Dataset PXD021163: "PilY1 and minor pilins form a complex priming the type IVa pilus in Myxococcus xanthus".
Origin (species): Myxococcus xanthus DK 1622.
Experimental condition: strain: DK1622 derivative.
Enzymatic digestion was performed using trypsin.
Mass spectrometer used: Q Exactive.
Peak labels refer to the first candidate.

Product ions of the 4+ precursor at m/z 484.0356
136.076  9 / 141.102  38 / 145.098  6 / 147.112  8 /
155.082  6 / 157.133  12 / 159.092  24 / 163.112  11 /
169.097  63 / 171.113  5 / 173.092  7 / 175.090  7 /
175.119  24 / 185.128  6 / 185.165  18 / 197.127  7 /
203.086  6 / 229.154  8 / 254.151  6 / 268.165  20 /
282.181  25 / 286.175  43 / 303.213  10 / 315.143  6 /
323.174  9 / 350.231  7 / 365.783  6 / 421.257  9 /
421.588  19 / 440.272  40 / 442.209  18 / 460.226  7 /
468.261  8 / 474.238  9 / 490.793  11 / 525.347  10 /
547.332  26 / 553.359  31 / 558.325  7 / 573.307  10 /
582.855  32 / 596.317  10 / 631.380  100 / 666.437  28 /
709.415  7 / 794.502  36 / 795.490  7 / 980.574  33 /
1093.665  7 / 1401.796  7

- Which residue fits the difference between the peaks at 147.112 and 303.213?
  Observed 156.101, residue mass 156.101, matched to arginine (R).

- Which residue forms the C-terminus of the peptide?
  K, lysine.

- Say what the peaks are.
  147.112: y1 +K
303.213: y2 +R
440.272: y3 +H
553.359: y4 +L
666.437: y5 +L
794.502: y6 +Q
980.574: y7 +W
490.793: y7++
1093.665: y8 +L
547.332: y8++
582.855: y9++ +A
631.380: y10++ +P
421.257: y10+++
709.415: y12++ +GV
286.175: b3 +ITA
573.307: b6 +MVG
197.127: b2-H2O
268.165: b3-H2O
141.102: internal-PA-CO
145.098: internal-TA-CO
155.082: internal-TA-H2O
157.133: internal-AL-CO
169.097: internal-PA
173.092: internal-TA
175.090: internal-AM-CO
185.128: internal-AL
203.086: internal-AM
254.151: internal-GVP
282.181: internal-PAL
315.143: internal-WQ
468.261: internal-PALW
596.317: internal-PALWQ
159.092: immonium W

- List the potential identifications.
  ITAMVGVPALWQLLHRK
Confidence: secure

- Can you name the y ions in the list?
  y1, y2, y3, y4, y5, y6, y7, y8, y9, y10 and y12.

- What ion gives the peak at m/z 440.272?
  For m/z 440.272, the assignment is y3: the last 3 residues (HRK), charge 1+.

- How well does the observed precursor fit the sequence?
  From the calculated m/z, 484.0356, an error of +0.1 ppm follows.